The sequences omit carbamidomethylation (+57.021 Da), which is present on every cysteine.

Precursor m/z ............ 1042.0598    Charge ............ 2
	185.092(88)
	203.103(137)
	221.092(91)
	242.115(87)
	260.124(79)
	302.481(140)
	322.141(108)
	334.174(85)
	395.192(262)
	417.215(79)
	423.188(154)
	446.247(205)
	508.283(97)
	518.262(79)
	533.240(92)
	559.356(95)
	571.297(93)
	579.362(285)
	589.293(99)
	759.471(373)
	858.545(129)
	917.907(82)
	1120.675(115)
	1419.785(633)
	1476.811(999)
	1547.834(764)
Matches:
1) TTGYLAGPSDVYVSLGQVKK - 99%
Modified residues: none
Molecular formula: C94H151N23O30
Mass error: +2.6 ppm
Matched intensity: 80%
Protein: Transcription termination factor Rho (rho, A0A4Y4B8I8)
Residues the ladder does not order: P8-D10, V11-Y12, S14-L15, G16-K20
Assignments: 185.092 b2-H2O, 203.103 b2, 221.092 internal GY, 242.115 b3-H2O, 260.124 b3, 322.141 internal TGY, 334.174 internal GYL, 395.192 a4, 423.188 b4, 518.262 b5-H2O, 559.356 y5, 589.293 b6-H2O, 759.471 y7, 858.545 y8, 1120.675 y10, 1419.785 y13, 1476.811 y14, 1547.834 y15

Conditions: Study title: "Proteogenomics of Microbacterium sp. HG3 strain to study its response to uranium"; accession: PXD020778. The sample was prepared from Microbacterium sp. Sample details: strain: HG3. The digesting enzyme was trypsin. MS instrument: Q Exactive HF.